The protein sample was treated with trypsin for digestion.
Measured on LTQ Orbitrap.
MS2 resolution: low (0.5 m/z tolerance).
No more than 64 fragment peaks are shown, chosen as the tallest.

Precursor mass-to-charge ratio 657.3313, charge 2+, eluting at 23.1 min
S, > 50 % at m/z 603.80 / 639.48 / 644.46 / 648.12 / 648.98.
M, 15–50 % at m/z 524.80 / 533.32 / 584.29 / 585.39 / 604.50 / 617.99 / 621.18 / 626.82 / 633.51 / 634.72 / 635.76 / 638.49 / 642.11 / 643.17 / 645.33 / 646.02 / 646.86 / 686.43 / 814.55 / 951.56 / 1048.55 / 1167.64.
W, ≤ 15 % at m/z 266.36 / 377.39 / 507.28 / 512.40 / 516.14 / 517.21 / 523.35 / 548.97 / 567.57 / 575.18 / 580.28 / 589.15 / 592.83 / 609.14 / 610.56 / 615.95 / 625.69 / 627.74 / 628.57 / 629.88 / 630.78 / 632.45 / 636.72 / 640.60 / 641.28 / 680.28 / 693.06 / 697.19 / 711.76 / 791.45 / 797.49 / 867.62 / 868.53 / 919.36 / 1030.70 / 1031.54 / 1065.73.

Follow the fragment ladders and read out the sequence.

Since the precursor at m/z 657.3313 has charge 2+, its neutral mass is 1312.648 Da.

The y ions, taken from the C-terminus, build up from water plus a proton (19.018):
y2 266.36: +247.34 = tentatively C(+57.02) + S, order unknown
y4 523.35: +256.99 = tentatively A + W, or C(+57.02) + P, or E + K/Q, or R + T, order unknown
y5 686.43: +163.08 = Y
y6 814.55: +128.12 = K/Q
y7 951.56: +137.01 = H
y8 1065.73: +114.17 = N
Intact peptide (MH+) less the final y ion: 247.93 = tentatively F + T, or M(+15.99) + T, order unknown

Start at 1.007 (a proton) and follow the b series from the N-terminus:
b ion 791.45: +790.44 = residues left unassigned
b ion 919.36: +127.91 = K/Q
b ion 1048.55: +129.19 = E
The gap from the last b ion to the whole peptide (MH+, less water) is 247.09, which corresponds to tentatively C(+57.02) + S, order unknown

Partial sequence: <247.93>NH(K/Q)Y(K/Q)E<247.34>.

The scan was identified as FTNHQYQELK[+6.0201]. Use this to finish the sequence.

247.93 = FT (calculated 248.116)
247.34 = LK[+6.0201] (calculated 247.199)
The whole peptide comes to 1312.651 Da, against 1312.648 measured.

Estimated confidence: very high, 99%
Ion assignments: 266.36 (y2), 523.35 (y4), 686.43 (y5), 814.55 (y6), 951.56 (y7), 1065.73 (y8), 533.32 (y8(2+)), 584.29 (y9(2+)), 791.45 (b6), 919.36 (b7), 1048.55 (b8), 377.39 (y3-H2O), 797.49 (y6-NH3), 1030.70 (b8-H2O), 1031.54 (b8-NH3), 648.12 (prec-H2O(2+))